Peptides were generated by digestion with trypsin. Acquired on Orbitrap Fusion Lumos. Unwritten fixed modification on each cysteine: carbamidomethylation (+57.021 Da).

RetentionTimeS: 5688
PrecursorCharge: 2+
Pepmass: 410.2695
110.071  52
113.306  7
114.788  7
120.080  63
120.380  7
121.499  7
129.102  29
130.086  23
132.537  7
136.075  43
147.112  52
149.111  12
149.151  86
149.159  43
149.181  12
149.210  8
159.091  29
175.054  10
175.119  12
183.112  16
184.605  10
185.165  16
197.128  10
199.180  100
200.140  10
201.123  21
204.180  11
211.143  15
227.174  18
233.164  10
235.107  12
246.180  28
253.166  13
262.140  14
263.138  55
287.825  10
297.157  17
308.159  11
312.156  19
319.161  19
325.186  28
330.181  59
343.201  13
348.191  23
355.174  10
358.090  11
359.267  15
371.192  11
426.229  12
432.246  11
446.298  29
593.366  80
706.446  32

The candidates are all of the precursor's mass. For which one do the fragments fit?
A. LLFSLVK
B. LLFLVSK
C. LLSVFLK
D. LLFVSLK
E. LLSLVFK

A; LLFSLVK. b and y ions matched: 7 for A, 5 for B, 4 for C, 5 for D and 4 for E.

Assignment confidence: 99%
Peak identities: {"a2": 199.18, "y5": 593.37, "immonium F": 120.08, "int LFS-H2O": 330.18, "y1": 147.11, "y6": 706.45, "y1-H2O": 129.10, "y4": 446.30, "y2": 246.18, "y1-NH3": 130.09, "int LFS": 348.19, "b2": 227.17, "y3": 359.27}